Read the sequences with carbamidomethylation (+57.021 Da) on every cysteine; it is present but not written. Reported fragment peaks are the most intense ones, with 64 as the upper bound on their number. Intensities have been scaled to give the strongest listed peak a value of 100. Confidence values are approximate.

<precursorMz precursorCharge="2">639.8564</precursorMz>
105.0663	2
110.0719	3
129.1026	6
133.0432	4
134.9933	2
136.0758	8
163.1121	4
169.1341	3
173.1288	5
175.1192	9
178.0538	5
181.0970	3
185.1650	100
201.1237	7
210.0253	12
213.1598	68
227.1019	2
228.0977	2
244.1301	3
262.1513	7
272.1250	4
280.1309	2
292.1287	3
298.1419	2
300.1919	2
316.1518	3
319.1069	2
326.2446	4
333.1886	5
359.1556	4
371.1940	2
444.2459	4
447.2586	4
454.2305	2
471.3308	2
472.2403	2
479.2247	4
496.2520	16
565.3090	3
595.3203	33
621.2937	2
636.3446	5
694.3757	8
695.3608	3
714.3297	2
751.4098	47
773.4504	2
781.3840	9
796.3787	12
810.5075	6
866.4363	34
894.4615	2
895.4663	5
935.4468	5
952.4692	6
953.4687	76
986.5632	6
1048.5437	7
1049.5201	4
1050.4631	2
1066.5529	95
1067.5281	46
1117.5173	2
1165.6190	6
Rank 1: LVLSDGVVYASR - firm
PTMs: none
Molecular formula: C57H95N15O18
Calculated mass: 1277.6980 Da
Intensity explained: 73%
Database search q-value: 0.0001
Order not fixed by the main ion series: G6-V7
Fragment matches:
m/z 136.0758: imm(Y)
m/z 173.1288: int. LS-CO
m/z 175.1192: y1
m/z 185.1650: a2
m/z 201.1237: int. LS
m/z 213.1598: b2
m/z 262.1513: y2
m/z 272.1250: int. DGV
m/z 298.1419: int. LSD-H2O
m/z 300.1919: int. VLS
m/z 316.1518: int. LSD
m/z 326.2446: b3
m/z 333.1886: y3
m/z 359.1556: int. SDGV
m/z 371.1940: int. DGVV
m/z 479.2247: y4-NH3
m/z 496.2520: y4
m/z 595.3203: y5
m/z 751.4098: y7
m/z 866.4363: y8
m/z 953.4687: y9
m/z 1048.5437: y10-H2O
m/z 1049.5201: y10-NH3
m/z 1066.5529: y10
m/z 1165.6190: y11

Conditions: Protease used: trypsin. Instrument and fragmentation method: Q Exactive, HCD.